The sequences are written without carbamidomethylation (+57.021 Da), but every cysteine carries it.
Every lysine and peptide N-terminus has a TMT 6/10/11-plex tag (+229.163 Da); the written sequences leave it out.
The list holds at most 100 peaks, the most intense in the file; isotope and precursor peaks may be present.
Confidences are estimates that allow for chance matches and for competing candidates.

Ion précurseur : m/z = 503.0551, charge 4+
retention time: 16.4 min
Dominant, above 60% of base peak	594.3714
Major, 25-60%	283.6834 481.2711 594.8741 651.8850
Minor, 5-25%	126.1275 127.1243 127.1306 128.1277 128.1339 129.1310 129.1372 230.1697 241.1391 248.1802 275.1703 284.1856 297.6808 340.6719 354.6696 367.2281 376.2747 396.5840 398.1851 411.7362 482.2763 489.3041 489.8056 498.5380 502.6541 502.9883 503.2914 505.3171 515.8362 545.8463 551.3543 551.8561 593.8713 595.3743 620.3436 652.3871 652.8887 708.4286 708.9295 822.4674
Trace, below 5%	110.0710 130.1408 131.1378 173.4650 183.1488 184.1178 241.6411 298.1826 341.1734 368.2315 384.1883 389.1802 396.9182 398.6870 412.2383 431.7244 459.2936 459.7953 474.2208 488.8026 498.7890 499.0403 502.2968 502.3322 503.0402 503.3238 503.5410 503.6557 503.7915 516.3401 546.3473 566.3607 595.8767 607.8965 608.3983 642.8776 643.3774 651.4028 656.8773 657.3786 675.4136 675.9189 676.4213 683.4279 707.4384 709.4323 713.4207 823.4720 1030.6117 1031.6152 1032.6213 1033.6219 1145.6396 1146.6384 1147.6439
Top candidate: HNIIDPIKDEK
Probability correct: 99%
Close rivals: none close
Modified residues: only the fixed ones
Calculated monoisotopic mass: 2008.1926 Da
Precursor error: -0.6 ppm
Bonds covered: 10 of 10
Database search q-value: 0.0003
Measured neutral mass: 2008.191 Da
Order not fixed by the main ion series: none
Identified fragments:
594.3714  y(6)^2
594.8741  y(6)^2 isotope
651.8850  y(7)^2
481.2711  b(2)
652.3871  y(7)^2 isotope
241.1391  b(2)^2
489.3041  y(4)^2
595.3743  y(6)^2 2nd isotope
708.4286  y(8)^2
297.6808  b(3)^2
367.2281  b(1)
230.1697  cleaved tag
545.8463  y(5)^2
708.9295  y(8)^2 isotope
652.8887  y(7)^2 2nd isotope
489.8056  y(4)^2 isotope
505.3171  y(2)
128.1339  reporter ion
128.1277  reporter ion
127.1306  reporter ion
411.7362  b(5)^2
376.2747  y(1)
129.1310  reporter ion
620.3436  y(3)
482.2763  b(2) isotope
129.1372  reporter ion
822.4674  b(5)
126.1275  reporter ion
127.1243  reporter ion
396.5840  y(6)^3
130.1408  reporter ion
131.1378  reporter ion
566.3607  a(3)
241.6411  b(2)^2 isotope
709.4323  y(8)^2 2nd isotope
683.4279  int(DPIK)
298.1826  b(3)^2 isotope
546.3473  y(5)^2 isotope
823.4720  b(5) isotope
396.9182  y(6)^3 isotope
707.4384  b(4)
643.3774  y(7)-17^2
642.8776  y(7)-18^2
110.0710  imm. H
184.1178  b(1)^2
412.2383  b(5)^2 isotope
368.2315  b(1) isotope
595.8767  y(6)^2 3rd isotope

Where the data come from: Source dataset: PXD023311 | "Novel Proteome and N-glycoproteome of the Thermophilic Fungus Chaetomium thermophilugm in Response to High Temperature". Sample source (organism): Thermochaetoides thermophila. The sample: strain: CGMCC 3.17990; material: mycelium; medium: CCM medium; time: 3 days growth; temperature: 30, 50 and 55 °C mixed in one TMT set; fraction: 18. Digestion: trypsin. MS/MS on Q Exactive Plus, fragmentation by HCD.